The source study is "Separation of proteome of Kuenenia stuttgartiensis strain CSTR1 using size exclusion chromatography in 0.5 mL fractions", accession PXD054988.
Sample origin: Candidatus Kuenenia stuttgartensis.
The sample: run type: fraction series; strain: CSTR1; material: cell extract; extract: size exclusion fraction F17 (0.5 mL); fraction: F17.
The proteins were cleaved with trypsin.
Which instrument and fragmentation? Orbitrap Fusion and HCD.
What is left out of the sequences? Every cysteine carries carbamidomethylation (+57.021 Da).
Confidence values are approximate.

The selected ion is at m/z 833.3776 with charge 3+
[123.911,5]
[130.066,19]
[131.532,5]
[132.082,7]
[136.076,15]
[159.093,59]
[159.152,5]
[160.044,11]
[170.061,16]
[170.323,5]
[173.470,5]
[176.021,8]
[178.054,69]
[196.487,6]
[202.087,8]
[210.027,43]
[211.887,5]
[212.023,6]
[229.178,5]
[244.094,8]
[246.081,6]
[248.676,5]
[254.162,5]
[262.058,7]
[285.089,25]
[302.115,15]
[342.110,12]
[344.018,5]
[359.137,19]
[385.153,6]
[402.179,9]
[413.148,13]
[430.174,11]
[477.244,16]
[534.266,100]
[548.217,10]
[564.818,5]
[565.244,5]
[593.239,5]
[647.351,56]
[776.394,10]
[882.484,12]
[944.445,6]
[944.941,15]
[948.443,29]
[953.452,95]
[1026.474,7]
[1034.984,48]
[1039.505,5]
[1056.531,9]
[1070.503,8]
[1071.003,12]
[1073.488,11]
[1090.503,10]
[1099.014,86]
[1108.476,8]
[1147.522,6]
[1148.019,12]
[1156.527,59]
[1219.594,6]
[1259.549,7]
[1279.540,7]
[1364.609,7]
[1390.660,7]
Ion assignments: 136.076: immonium Y, 159.093: immonium W, 244.094: int(DGA), 254.162: int(PR), 302.115: b2, 359.137: b3, 402.179: a4, 430.174: b4, 477.244: y5, 534.266: y6, 565.244: a5, 593.239: b5, 647.351: y7, 776.394: y8, 944.445: y18-18(2+), 944.941: y18-17(2+), 948.443: y10, 953.452: y18(2+), 1026.474: y19-17(2+), 1034.984: y19(2+), 1039.505: b9-17, 1056.531: b9, 1070.503: y20(2+), 1071.003: y20(2+) isotope, 1090.503: y21-17(2+), 1099.014: y21(2+), 1108.476: y11, 1147.522: y22-18(2+), 1148.019: y22-17(2+), 1156.527: y22(2+), 1219.594: b10, 1279.540: y13, 1390.660: b12
Leading candidate: WDGAYPRPIYGNCDGEIGGTSGR
Reliability: firm, 99%
Modified residues: only the fixed ones; Theoretical neutral mass: 2497.1081 Da; Intensity explained: 68%; Cleavages seen: 13 of 22; Protein's organism: Kuenenia stuttgartiensis; Precursor neutral mass: 2497.111 Da